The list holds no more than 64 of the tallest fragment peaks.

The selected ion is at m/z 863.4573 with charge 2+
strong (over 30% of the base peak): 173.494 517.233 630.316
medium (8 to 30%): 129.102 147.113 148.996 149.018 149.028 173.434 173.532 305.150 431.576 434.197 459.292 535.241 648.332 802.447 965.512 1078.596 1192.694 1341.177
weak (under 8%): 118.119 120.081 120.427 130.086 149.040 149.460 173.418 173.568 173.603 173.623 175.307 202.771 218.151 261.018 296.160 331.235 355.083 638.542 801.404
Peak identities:
* 517.233 = b4-18
* 630.316 = b5-18
* 965.512 = y8
* 802.447 = y7
* 305.150 = b2
* 1078.596 = y9
* 434.197 = b3
* 535.241 = b4
* 648.332 = b5
* 147.113 = y1
* 459.292 = y4
* 129.102 = y1-18
* 331.235 = y3
* 218.151 = y2
* 130.086 = y1-17
Hits: {"(+27.99)-YLETLLYSQQQLAK": 0.90}
Calculated monoisotopic mass: 1724.8985 Da; Precursor error: +0.9 ppm; Cleavages seen: 10 of 13; From protein: Sorting nexin-1 (SNX1, Q13596); Position in protein: 496-509; Organism: Homo sapiens; Residues the ladder does not order: Y1-L2, S8-Q10

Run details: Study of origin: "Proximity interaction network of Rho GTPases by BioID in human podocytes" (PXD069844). Sample from Homo sapiens. Sample details: material: immortalized podocytes, streptavidin pulldown; treatment: BioID bait Cdc42; genotype: wild type. Proteolysis was carried out with trypsin. Run on Orbitrap Fusion.